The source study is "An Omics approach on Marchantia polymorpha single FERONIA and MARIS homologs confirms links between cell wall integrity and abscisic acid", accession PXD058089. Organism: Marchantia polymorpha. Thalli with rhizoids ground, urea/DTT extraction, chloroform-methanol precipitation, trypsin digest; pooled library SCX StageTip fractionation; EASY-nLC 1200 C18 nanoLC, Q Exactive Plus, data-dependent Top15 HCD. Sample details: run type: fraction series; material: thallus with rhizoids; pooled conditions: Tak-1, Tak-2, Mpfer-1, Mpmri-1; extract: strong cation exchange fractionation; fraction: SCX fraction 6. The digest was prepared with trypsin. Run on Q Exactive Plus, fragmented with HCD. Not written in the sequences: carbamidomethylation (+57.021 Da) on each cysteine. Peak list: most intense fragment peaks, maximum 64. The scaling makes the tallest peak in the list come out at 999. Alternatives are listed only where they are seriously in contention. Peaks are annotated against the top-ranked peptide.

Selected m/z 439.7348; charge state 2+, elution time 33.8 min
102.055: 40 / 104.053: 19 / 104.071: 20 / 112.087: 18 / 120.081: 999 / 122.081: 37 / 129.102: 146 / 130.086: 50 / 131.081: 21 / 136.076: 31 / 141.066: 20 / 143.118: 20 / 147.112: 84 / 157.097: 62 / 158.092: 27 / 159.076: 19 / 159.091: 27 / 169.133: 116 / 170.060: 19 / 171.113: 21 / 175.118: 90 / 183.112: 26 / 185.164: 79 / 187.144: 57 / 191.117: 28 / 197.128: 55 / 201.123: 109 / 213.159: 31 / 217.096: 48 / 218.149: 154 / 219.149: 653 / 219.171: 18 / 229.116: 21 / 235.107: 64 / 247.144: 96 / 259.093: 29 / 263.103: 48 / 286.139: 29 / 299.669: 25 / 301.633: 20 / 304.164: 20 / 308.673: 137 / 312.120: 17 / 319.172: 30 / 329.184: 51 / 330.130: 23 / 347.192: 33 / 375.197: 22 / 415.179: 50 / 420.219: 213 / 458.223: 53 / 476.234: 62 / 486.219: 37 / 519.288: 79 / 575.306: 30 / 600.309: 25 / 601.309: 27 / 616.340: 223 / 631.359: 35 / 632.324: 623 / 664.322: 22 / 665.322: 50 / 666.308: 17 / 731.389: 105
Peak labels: 147.112 is y1; 218.149 is y2; 347.192 is y3; 476.234 is y4; 575.306 is y5; 632.324 is y6; 731.389 is y7; 247.144 is b2; 304.164 is b3; 129.102 is y1-H2O; 130.086 is y1-NH3; 201.123 is y2-NH3; 329.184 is y3-H2O; 458.223 is y4-H2O; 219.149 is a2; 157.097 is int. VG; 229.116 is int. VE; 259.093 is int. EE; 286.139 is int. GVE; 312.120 is int. EEA-H2O; 330.130 is int. EEA; 415.179 is int. GVEE; 102.055 is immonium E; 120.081 is immonium F
Match: FVGVEEAK
Estimated probability: 99%
Modified residues: none; Molecular formula: C40H63N9O13; Theoretical neutral mass: 877.4545 Da; Precursor error: +0.6 ppm; Share of listed intensity explained: 65%; Neutral mass: 877.455 Da; Order not fixed by the main ion series: none